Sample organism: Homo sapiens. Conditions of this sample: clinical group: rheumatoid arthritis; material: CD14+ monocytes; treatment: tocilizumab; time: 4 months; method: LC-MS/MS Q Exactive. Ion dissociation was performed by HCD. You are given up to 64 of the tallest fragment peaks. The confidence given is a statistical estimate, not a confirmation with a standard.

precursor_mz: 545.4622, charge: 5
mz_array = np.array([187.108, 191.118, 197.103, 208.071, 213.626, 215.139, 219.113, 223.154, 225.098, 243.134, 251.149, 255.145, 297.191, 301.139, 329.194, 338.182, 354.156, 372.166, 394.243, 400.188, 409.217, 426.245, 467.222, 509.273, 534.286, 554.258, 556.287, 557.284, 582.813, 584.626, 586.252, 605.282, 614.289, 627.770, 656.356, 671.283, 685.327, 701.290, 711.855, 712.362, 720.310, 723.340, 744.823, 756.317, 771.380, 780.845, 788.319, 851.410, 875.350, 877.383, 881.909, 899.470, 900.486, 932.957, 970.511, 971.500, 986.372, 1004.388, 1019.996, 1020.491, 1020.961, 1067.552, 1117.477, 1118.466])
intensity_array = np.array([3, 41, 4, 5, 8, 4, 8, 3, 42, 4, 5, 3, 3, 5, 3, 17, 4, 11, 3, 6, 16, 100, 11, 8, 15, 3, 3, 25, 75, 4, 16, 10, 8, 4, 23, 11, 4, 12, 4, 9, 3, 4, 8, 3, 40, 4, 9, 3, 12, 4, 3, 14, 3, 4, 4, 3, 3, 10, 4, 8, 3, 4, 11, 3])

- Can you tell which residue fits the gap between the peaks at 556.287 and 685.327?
  The gap is 129.040, which matches glutamate (E), residue mass 129.043.

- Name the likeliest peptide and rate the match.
  AFSHLESSDGEAGRDPPAKDVMPGPR (prob. 99%)

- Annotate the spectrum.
  191.118 = a2, 197.103 = int. SH-CO, 213.626 = y4++, 215.139 = int. LE-CO, 219.113 = b2, 223.154 = int. HL-CO, 225.098 = int. SH, 243.134 = int. LE, 251.149 = int. HL, 255.145 = y2-NH3, 297.191 = int. PAK, 329.194 = y3, 338.182 = int. SHL, 354.156 = int. FSH-H2O, 372.166 = int. FSH, 394.243 = int. PPAK, 409.217 = y4-NH3, 426.245 = y4, 467.222 = int. SHLE, 509.273 = int. PPAKD, 534.286 = y10++, 556.287 = b5, 557.284 = y5, 582.813 = y11++, 656.356 = y6, 685.327 = b6, 723.340 = y21+++, 771.380 = y7, 877.383 = b17++, 899.470 = y8, 932.957 = y18++, 970.511 = y9, 1019.996 = y20++, 1020.491 = y20++ isotope, 1067.552 = y10

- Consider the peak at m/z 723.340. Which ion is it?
  Peak m/z 723.340 -> y21+++: the last 21 residues (ESSDGEAGRDPPAKDVMPGPR), charge 3+.

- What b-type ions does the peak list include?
  b2, b5, b6 and b17.